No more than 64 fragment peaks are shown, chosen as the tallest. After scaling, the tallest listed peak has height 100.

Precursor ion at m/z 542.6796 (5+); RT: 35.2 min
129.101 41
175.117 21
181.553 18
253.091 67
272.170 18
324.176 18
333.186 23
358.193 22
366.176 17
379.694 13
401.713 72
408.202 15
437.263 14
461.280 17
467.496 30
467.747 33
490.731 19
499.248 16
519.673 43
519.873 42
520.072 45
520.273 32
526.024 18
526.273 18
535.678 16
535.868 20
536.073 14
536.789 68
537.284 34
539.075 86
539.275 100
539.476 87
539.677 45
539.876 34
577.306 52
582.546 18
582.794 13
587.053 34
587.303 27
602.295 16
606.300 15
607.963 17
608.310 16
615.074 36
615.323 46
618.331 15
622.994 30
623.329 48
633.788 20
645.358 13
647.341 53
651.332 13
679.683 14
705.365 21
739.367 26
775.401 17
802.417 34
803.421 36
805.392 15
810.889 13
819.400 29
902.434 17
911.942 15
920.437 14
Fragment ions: 539.275: precursor-17^5 | 539.476: precursor-17^5 iso1 | 539.075: precursor-18^5 | 536.789: y10^2 | 253.091: b2 | 647.341: y6 | 577.306: y16^3 | 623.329: y17^3 iso1 | 520.072: y23^5 iso2 | 539.677: precursor-17^5 iso2 | 519.673: y23^5 | 519.873: y23^5 iso1 | 539.876: precursor-17^5 iso3 | 520.273: y23^5 iso3 | 622.994: y17^3 | 819.400: b14^2 | 739.367: y20^3 | 333.186: y3 | 358.193: y10^3 | 175.117: y1 | 490.731: b8^2 | 324.176: y6^2 | 366.176: b3 | 775.401: y7 | 461.280: y4 | 902.434: b16-18^2 | 607.963: b16^3 | 810.889: b14-17^2 | 379.694: y7-17^2
Hits:
1. DHIKDSFHSLRDSVPSLQGEKASR - very strong, 99%
Modifications: none
Calculated mass: 2708.3630 Da
Explained intensity: 58%
Species: Homo sapiens
Neutral mass: 2708.362 Da
Residues whose order the peaks leave open: D5-F7, S9-V14, P15-S16, G19-E20, A22-S23

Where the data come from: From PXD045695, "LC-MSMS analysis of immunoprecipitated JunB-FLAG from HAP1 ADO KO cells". Species of origin: Homo sapiens. Recorded for this sample: strain: HAP1; material: cells; genotype: ADO knockout, transfected with JUNB-FLAG plasmid; health: chronic myelogenous leukemia derived cell line; treatment: non-targeting control siRNA; dose: 25 nM siRNA; medium: IMDM; extract: JUNB-FLAG immunoprecipitation (Flag-Trap), Arg-C digest. Instrument = Orbitrap Eclipse; fragmentation = HCD.